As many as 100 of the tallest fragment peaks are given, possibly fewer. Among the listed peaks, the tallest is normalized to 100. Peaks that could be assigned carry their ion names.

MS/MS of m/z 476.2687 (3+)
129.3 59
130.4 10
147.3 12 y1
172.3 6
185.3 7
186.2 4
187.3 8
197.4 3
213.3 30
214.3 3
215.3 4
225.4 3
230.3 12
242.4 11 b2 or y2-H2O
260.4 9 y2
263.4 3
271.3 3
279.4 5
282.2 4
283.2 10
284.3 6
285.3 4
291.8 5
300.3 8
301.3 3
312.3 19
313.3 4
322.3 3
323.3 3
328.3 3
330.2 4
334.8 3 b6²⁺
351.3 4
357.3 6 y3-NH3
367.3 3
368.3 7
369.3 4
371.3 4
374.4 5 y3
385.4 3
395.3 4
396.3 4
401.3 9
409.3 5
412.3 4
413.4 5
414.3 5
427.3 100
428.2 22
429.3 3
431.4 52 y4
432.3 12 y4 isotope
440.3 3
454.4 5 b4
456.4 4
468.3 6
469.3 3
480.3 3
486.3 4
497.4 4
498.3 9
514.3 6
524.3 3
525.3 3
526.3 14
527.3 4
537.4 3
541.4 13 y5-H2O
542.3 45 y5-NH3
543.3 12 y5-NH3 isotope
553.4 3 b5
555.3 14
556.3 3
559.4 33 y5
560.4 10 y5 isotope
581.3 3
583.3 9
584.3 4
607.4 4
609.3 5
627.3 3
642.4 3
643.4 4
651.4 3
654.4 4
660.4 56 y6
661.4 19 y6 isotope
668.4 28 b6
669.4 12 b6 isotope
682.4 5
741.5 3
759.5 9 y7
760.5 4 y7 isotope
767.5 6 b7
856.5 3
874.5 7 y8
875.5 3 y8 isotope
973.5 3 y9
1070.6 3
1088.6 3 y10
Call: LKPDVDVTQGNIK
Match confidence: very strong
Other possibilities: none
Error: +1.1 ppm; Explained intensity: 40%; Bonds covered: 10 of 12; Protein: ATP-binding region, ATPase-like (Tery_4127, Q10X89); Taxon: Trichodesmium erythraeum; Neutral mass: 1425.784 Da

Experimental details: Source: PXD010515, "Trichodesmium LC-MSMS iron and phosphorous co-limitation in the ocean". Sample organism: Trichodesmium erythraeum IMS101. Sample conditions: strain: IMS101. The protein sample was treated with trypsin for digestion. Spectra were acquired on Orbitrap Fusion. MS2 resolution: low (0.5 m/z tolerance).